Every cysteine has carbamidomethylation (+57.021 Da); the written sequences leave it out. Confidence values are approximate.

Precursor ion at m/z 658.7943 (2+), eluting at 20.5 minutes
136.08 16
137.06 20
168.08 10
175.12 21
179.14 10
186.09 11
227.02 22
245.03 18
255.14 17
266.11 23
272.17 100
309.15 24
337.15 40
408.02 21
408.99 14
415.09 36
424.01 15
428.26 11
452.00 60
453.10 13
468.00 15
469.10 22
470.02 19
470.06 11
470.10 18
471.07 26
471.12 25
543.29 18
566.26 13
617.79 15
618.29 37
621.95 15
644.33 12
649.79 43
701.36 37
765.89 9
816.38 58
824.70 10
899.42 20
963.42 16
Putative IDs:
  QGPAM(ox)DGTAAEPR (almost certain)
Mods: oxidation on M5; Molecular formula: C52H85N17O21S; Theoretical neutral mass: 1315.5827 Da; Precursor mass error: -6.5 ppm; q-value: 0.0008; Order taken from the database: Q1-G2, P3-A4, A9-E11
Peaks accounted for: 168.08 b2-18, 175.12 y1, 186.09 b2, 255.14 a3, 266.11 b3-17, 272.17 y2, 337.15 b4-17, 543.29 y5, 566.26 y11^2+, 644.33 y6, 649.79 parent-18^2+, 701.36 y7, 816.38 y8, 899.42 y9-64, 963.42 y9

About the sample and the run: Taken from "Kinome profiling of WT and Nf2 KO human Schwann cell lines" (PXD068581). Sample from Homo sapiens. Conditions of this sample: strain: hTERT ipn02.3 2lambda Schwann cell line; material: cultured Schwann cells; genotype: NF2 knockout; clone: NF2 knockout clone 3; medium: DMEM with 10% fetal bovine serum; extract: multiplexed kinase inhibitor bead (MIB) enrichment. Proteins were subjected to digestion with trypsin. Fragmentation: HCD; instrument: Q Exactive HF.